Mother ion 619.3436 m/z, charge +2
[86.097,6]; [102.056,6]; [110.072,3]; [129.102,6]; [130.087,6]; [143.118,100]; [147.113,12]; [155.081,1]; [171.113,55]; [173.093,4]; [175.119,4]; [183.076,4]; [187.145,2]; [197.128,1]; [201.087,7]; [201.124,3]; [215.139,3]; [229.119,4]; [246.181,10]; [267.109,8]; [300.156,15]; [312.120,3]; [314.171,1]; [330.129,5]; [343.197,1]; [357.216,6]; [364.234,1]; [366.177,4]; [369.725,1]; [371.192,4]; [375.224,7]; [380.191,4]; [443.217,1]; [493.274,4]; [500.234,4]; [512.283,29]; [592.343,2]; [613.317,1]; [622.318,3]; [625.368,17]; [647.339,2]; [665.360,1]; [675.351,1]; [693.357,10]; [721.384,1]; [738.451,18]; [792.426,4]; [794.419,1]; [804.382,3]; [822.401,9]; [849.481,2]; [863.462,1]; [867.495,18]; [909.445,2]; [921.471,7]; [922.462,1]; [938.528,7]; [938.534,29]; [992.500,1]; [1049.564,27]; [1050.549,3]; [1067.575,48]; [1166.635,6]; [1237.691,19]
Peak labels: 147.113 is y1, 246.181 is y2, 375.224 is y3, 512.283 is y4, 625.368 is y5, 738.451 is y6, 369.725 is y6^2, 867.495 is y7, 938.528 is y8, 1067.575 is y9, 1166.635 is y10, 171.113 is b2, 300.156 is b3, 371.192 is b4, 500.234 is b5, 613.317 is b6, 863.462 is b8, 992.500 is b9, 129.102 is y1-H2O, 130.087 is y1-NH3, 357.216 is y3-H2O, 849.481 is y7-H2O, 1049.564 is y9-H2O, 1050.549 is y9-NH3, 143.118 is a2, 343.197 is a4, 173.093 is internal EA-CO, 183.076 is internal EA-H2O, 201.087 is internal EA, 201.124 is internal VE-CO, 229.119 is internal VE, 267.109 is internal HE, 312.120 is internal EAE-H2O, 314.171 is internal AEL, 330.129 is internal EAE, 364.234 is internal LLH, 366.177 is internal HEV, 380.191 is internal LHE, 443.217 is internal EAEL, 493.274 is internal ELLH, 86.097 is Imm-L/I, 102.056 is Imm-E, 110.072 is Imm-H
Plausible peptides:
  AVEAELLHEVK (confidence 99%)
Modifications: none; Explained intensity: 81%; Protein's organism: Sordaria macrospora; Neutral mass: 1236.673 Da

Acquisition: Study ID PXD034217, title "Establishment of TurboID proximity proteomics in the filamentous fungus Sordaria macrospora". Biological source: Sordaria macrospora. Conditions of this sample: material: mycelium; medium: Sordaria Westergaard's medium with 50 nM biotin and 40 mg/L arginine; time: 4 days growth; treatment: biotin boost 10 µM, 30 min; extract: biotin affinity purification (Strep-Tactin). Digest: trypsin. Instrument: Q Exactive HF. Peaks come from MaxQuant's processed lists, in which most multiply charged fragments are given as 1+.